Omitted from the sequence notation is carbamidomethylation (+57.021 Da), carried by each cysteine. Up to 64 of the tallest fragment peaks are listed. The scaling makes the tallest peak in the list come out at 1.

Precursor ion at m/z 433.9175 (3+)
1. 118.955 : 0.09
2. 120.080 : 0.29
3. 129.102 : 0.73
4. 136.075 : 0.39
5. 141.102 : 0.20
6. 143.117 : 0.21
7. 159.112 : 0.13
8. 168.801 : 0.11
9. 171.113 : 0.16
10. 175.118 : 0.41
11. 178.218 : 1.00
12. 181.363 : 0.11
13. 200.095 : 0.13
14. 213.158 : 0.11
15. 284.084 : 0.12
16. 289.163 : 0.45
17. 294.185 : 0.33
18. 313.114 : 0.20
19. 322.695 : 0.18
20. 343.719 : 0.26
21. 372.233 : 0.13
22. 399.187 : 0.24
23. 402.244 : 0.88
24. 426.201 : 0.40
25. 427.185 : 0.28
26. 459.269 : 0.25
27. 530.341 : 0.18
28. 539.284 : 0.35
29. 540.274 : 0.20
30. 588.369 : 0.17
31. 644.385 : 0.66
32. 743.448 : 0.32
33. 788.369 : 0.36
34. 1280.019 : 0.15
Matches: {"QSDLLVK[GG]LNR": "99%"}
Elemental formula: C55H98N18O18
Share of listed intensity explained: 45%
Bond coverage: 5 of 9
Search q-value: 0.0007
Protein match: Exosome complex component RRP45 (EXOSC9, Q06265)
Protein positions: 95-104
Protein's organism: Homo sapiens
Observed mass: 1298.731 Da
Order not shown by the fragments: Q1-L5
Marked peaks:
1. 118.955 : 0.09 = n/a
2. 120.080 : 0.29 = n/a
3. 129.102 : 0.73 = n/a
4. 136.075 : 0.39 = n/a
5. 141.102 : 0.20 = n/a
6. 143.117 : 0.21 = n/a
7. 159.112 : 0.13 = n/a
8. 168.801 : 0.11 = n/a
9. 171.113 : 0.16 = n/a
10. 175.118 : 0.41 = y1
11. 178.218 : 1.00 = n/a
12. 181.363 : 0.11 = n/a
13. 200.095 : 0.13 = n/a
14. 213.158 : 0.11 = internal LV
15. 284.084 : 0.12 = n/a
16. 289.163 : 0.45 = y2
17. 294.185 : 0.33 = n/a
18. 313.114 : 0.20 = b3-H2O
19. 322.695 : 0.18 = y4++
20. 343.719 : 0.26 = n/a
21. 372.233 : 0.13 = y5++
22. 399.187 : 0.24 = n/a
23. 402.244 : 0.88 = y3
24. 426.201 : 0.40 = b4-H2O
25. 427.185 : 0.28 = b4-NH3
26. 459.269 : 0.25 = n/a
27. 530.341 : 0.18 = n/a
28. 539.284 : 0.35 = b5-H2O
29. 540.274 : 0.20 = b5-NH3
30. 588.369 : 0.17 = n/a
31. 644.385 : 0.66 = y4
32. 743.448 : 0.32 = y5
33. 788.369 : 0.36 = n/a
34. 1280.019 : 0.15 = n/a

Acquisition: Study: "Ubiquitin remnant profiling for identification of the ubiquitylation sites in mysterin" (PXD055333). The sample under study is from Homo sapiens. Sample details: strain: HEK293T; material: cells; genotype: mysterin RZ finger mutant (H4509A) overexpression; extract: K-ε-GG ubiquitin remnant peptide enrichment. Digestion of the proteins employed trypsin. The measurements used Orbitrap Fusion Lumos as the mass spectrometer and HCD for fragmentation.